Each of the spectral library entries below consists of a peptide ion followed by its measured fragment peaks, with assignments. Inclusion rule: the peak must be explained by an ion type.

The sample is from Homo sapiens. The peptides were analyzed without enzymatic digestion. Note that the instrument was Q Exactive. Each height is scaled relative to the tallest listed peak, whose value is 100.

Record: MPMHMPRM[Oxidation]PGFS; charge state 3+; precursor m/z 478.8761
104.053  34 M immonium; 106.050  37 y1; 110.072  37 H immonium; 120.081  100 F immonium; 201.106  11 a2
366.160  13 internal PMH; 469.206  7 a4; 497.200  8 b4; 555.273  16 internal PRM[Oxidation]PG; 702.340  8 internal PRM[Oxidation]PGF
807.384  42 y7; 881.393  8 b7; 938.421  19 y8; 1075.487  11 y9; 1154.511  10 a10
1182.501  25 b10
Confidence: 98%

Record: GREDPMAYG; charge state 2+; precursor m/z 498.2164
70.066  21 P immonium; 84.045  3 E-H2O immonium; 102.056  4 E immonium; 104.053  7 M immonium; 136.076  100 Y immonium
197.104  2 b2-NH3; 207.113  9 internal AY-CO; 235.108  3 internal AY; 239.103  27 y2; 379.169  2 b7^2
440.190  2 b4-H2O; 458.200  49 b4; 555.252  10 b5; 658.298  12 a6; 686.293  26 b6
729.336  38 a7; 757.330  54 b7
Confidence: 95%

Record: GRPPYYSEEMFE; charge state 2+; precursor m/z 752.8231
102.056  4 E immonium; 104.053  5 M immonium; 120.081  48 F immonium; 130.050  4 y1-H2O; 136.076  12 Y immonium
148.061  11 y1; 189.087  1 internal SE-CO; 195.112  2 internal PP; 197.104  7 b2-NH3; 214.130  4 b2
217.081  2 internal SE; 251.121  7 internal MF-CO; 277.117  3 y2-H2O; 279.116  3 internal MF; 295.129  26 y2
475.724  4 b8^2; 543.306  4 a5; 571.299  3 b5; 605.766  10 b10^2; 679.303  4 b11^2
717.345  3 b6-NH3; 744.317  4 precursor-NH3^2; 922.436  3 a8; 950.439  18 b8; 1051.485  17 a9
1079.481  100 b9; 1182.526  40 a10; 1210.518  51 b10; 1291.509  4 y10
Confidence: 99%

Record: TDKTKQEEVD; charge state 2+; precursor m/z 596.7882
84.045  35 E-H2O immonium; 84.082  48 K-NH3 immonium; 88.040  12 D immonium; 102.056  32 E immonium; 134.045  24 y1
189.087  33 a2; 217.082  31 b2; 233.114  31 y2; 345.178  11 b3; 446.224  21 b4
472.224  11 b8-NH3^2; 831.410  13 b7; 848.408  17 y7; 932.476  26 a8; 958.483  15 y8-H2O
960.467  100 b8; 976.491  25 y8; 1031.542  50 a9; 1059.529  21 b9
Confidence: 99%